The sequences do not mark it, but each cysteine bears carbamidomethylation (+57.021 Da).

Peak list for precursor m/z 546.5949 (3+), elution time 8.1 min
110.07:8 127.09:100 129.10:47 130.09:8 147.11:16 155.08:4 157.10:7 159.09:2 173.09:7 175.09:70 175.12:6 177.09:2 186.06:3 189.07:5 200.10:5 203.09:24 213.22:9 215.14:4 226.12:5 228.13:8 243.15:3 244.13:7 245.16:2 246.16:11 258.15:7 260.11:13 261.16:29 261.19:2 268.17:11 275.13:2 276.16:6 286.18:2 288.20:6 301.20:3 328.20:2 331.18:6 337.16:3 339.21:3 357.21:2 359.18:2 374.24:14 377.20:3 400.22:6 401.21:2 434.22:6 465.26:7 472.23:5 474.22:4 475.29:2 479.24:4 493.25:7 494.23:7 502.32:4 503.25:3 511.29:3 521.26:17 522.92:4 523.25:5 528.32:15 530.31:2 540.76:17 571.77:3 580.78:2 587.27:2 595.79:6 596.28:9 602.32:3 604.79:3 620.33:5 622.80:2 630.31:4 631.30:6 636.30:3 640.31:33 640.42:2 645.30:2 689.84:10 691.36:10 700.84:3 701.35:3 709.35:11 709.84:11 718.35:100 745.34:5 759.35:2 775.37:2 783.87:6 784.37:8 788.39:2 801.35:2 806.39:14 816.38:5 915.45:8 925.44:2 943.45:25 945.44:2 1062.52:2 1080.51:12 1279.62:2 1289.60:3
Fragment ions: 147.11 -> y1, 276.16 -> y2, 377.20 -> y3, 434.22 -> y4, 521.26 -> y5, 620.33 -> y6, 691.36 -> y7, 806.39 -> y8, 943.45 -> y9, 472.23 -> y9^2, 1080.51 -> y10, 540.76 -> y10^2, 604.79 -> y11^2, 1279.62 -> y12, 640.31 -> y12^2, 689.84 -> y13^2, 718.35 -> y14^2, 479.24 -> y14^3, 783.87 -> y15^2, 522.92 -> y15^3, 203.09 -> b2, 260.11 -> b3, 359.18 -> b4, 129.10 -> y1-H2O, 130.09 -> y1-NH3, 258.15 -> y2-H2O, 503.25 -> y5-H2O, 602.32 -> y6-H2O, 788.39 -> y8-H2O, 925.44 -> y9-H2O, 595.79 -> y11-H2O^2, 596.28 -> y11-NH3^2, 709.35 -> y14-H2O^2, 709.84 -> y14-NH3^2, 175.09 -> a2, 331.18 -> a4, 157.10 -> internal GV, 189.07 -> internal MG, 200.10 -> internal AQ, 226.12 -> internal VSG-H2O, 228.13 -> internal GVA, 244.13 -> internal VSG, 275.13 -> internal HH, 337.16 -> internal AQH, 474.22 -> internal AQHH, 110.07 -> immonium H, 523.25 -> y15^3+i, 784.37 -> y15^2+i
Sequence: AMGVAQHHDAVSGTEK
Match probability: 99%
Chemical formula: C67H108N22O24S | Theoretical neutral mass: 1636.7628 Da | Bond coverage: 15 of 15 | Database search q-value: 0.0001 | Protein's organism: Danio rerio

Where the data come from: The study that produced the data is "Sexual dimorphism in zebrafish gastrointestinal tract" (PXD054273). The material is from Danio rerio. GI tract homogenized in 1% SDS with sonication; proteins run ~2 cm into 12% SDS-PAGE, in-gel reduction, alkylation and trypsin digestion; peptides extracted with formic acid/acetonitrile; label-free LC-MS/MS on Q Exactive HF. Conditions of this sample: material: gastrointestinal tract. The proteins underwent trypsin digestion. Fragmentation was carried out by HCD, with Q Exactive HF as the instrument.